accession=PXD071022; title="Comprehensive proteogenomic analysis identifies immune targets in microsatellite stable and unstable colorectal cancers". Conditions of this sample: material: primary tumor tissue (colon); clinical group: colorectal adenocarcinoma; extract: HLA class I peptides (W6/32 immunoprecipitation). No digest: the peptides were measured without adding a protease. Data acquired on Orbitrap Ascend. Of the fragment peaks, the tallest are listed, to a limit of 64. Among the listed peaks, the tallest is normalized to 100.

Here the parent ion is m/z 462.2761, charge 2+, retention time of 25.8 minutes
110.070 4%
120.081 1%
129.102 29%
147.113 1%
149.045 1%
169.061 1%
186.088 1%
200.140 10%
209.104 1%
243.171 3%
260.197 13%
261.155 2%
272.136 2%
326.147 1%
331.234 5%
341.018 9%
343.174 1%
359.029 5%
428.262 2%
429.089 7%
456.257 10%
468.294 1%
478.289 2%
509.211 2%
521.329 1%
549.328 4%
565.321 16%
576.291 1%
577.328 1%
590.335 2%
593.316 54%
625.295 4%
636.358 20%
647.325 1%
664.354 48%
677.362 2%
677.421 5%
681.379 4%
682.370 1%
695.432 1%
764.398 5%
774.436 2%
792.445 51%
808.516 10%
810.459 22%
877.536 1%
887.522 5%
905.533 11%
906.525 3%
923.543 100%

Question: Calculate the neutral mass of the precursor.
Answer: Evaluating 2 × (m/z − 1.00728) gives 922.538 Da.

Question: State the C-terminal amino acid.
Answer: L/I, that is, leucine or isoleucine.

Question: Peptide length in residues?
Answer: The peptide has 8 residues.

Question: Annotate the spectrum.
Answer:
y2 +KL 260.20
y3 +A 331.23
y4 +H 468.29
y7 +RAL 808.52
b2 +DR 272.14
b3 +A 343.17
b4 +L 456.26
b5 +H 593.32
b6 +A 664.35
b7 +K 792.45
y2-NH3 243.17
b3-NH3 326.15
b5-NH3 576.29
b6-NH3 647.33
b7-H2O 774.44
a4 428.26
a5 565.32
a6 636.36
precursor 923.54
AK internal 200.14
HA internal 209.10
RALH internal 478.29
Imm-H 110.07

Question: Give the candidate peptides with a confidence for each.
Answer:
* DRALHAKL [secure]

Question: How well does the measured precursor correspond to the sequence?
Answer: Calculated m/z 462.2747 implies an error of +3.0 ppm.

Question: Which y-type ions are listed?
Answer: y2, y3, y4 and y7.

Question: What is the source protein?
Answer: Breast cancer anti-estrogen resistance protein 1 (BCAR1, P56945), residues 534 to 541.

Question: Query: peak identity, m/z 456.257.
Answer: m/z: 456.257 | Ion: b4 | Description: the first 4 residues (DRAL), charge 1+